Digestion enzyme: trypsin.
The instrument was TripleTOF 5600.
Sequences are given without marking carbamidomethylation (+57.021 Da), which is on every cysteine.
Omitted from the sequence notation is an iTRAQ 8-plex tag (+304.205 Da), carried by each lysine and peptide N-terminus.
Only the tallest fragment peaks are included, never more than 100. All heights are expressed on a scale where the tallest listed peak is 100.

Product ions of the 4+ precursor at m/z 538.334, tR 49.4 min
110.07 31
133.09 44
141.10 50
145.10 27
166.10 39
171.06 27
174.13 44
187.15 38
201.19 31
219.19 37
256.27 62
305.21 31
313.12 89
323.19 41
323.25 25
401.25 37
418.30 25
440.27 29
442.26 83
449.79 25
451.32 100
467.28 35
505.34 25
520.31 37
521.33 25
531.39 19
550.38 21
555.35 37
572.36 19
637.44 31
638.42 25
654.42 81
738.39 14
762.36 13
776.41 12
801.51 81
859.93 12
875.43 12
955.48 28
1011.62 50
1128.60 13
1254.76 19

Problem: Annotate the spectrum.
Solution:
451.32,y1
550.38,y2
442.26,b1
555.35,b2
654.42,b3
401.25,b4²⁺
1011.62,b6
110.07,immonium H
305.21,tag ion

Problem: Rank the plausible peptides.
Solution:
* HLVFPLLEFLSVK	99%

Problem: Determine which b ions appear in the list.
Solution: b1, b2, b3, b4 and b6.

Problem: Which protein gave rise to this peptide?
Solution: Eukaryotic translation initiation factor 3 subunit E (Eif3e, P60229), residues 17 to 29.

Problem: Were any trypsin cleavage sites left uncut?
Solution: Missed sites: 0.